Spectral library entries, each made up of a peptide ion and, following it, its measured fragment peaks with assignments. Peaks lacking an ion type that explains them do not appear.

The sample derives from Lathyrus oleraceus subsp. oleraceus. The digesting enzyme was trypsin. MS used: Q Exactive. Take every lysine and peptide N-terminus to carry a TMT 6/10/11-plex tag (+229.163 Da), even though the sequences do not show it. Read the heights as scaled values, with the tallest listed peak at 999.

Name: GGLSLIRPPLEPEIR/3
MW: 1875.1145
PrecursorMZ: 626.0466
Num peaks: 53
112.087 181 immonium R-NH3
157.109 41 y1-H2O
158.092 134 y1-NH3
175.119 654 y1
183.149 85 internal PL-CO
199.107 113 internal EP-CO
209.092 31 internal EP-H2O
211.144 88 internal PL
227.103 198 internal EP
230.170 165 cleaved tag
270.193 55 y2-H2O
271.177 165 y2-NH3
287.192 41 b1
288.203 999 y2
308.197 77 internal PPL
340.186 120 internal PLE
344.213 93 b2
429.302 129 a3
437.240 274 internal PPLE
457.297 242 b3
475.770 73 y8++
496.285 29 y4-H2O
497.272 116 y4-NH3
512.331 52 b8++
514.298 624 y4
516.334 67 a4
526.319 102 b4-H2O
544.329 673 b4
629.419 188 a5
639.404 87 b5-H2O
643.342 61 y5
657.413 683 b5
663.336 78 internal PPLEPE
742.502 32 a6
756.425 89 y6
770.496 182 b6
853.477 262 y7
909.570 181 b7-NH3
926.597 355 b7
932.520 54 y8-H2O
933.508 72 y8-NH3
950.531 825 y8
1006.628 80 b8-NH3
1089.606 97 y9-NH3
1205.792 275 a10
1233.784 184 b10
1334.836 627 a11
1362.829 819 b11
1402.794 57 y12-NH3
1459.887 76 b12
1560.931 675 a13
1588.933 379 b13
1876.119 575 precursor
ID confidence: 0.99

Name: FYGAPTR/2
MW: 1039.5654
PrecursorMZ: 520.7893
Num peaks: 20
112.087 47 immonium R-NH3
120.081 44 immonium F
136.076 60 immonium Y
158.092 134 y1-NH3
175.119 373 y1
230.170 999 cleaved tag
259.140 83 y2-NH3
349.243 131 a1
356.193 324 y3-NH3
373.218 56 y3
377.238 160 b1
484.248 33 y5-NH3
501.278 89 y5
512.307 36 a2
540.301 114 b2
597.323 384 b3
640.366 218 a4
664.341 156 y6
668.360 459 b4
1040.572 733 precursor
ID confidence: 0.98

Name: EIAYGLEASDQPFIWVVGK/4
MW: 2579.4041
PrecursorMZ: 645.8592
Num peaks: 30
120.081 80 immonium F
136.076 101 immonium Y
143.118 40 internal GL-CO
159.076 27 internal AS
159.092 153 immonium W
171.113 27 internal GL
203.066 25 internal SD
217.134 88 internal PF-CO
226.119 28 internal QP
230.170 312 cleaved tag
244.093 17 internal DQ
245.128 134 internal PF
331.124 20 internal SDQ
331.218 39 a1
358.212 27 internal PFI
359.213 160 b1
376.276 203 y1
433.297 999 y2
472.297 140 b2
515.339 23 a3
532.366 499 y3
543.334 274 b3
631.436 54 y4
678.403 30 a4
706.397 150 b4
763.420 450 b5
817.512 22 y5
848.510 35 a6
876.508 149 b6
1005.550 81 b7
ID confidence: 0.99

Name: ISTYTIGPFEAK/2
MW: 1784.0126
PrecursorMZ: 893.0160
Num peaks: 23
120.081 110 immonium F
136.076 68 immonium Y
230.170 999 cleaved tag
315.259 149 a1
343.254 128 b1
374.171 31 internal PFE
376.276 313 y1
402.291 29 a2
412.275 19 b2-H2O
430.286 75 b2
447.313 183 y2
503.339 50 a3
513.323 48 b3-H2O
531.334 76 b3
576.356 55 y3
666.403 46 a4
676.386 31 b4-H2O
694.397 121 b4
777.435 55 b5-H2O
795.445 109 b5
820.479 88 y5
877.497 143 y6
965.555 37 b7
ID confidence: 0.99

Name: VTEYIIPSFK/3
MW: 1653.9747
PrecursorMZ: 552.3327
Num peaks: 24
120.081 52 immonium F
136.075 152 immonium Y
157.097 72 internal PS-CO
167.081 24 internal PS-H2O
185.092 62 internal PS
230.170 366 cleaved tag
231.098 14 internal TE
301.243 94 a1
329.238 153 b1
354.218 45 y4++
376.275 311 y1
430.286 126 b2
523.344 300 y2
531.334 162 a3
541.317 55 b3-H2O
559.329 922 b3
592.366 34 y3-H2O
610.376 425 y3
689.418 22 y4-H2O
694.397 347 a4
707.428 476 y4
722.392 999 b4
807.480 79 a5
835.476 261 b5
ID confidence: 0.99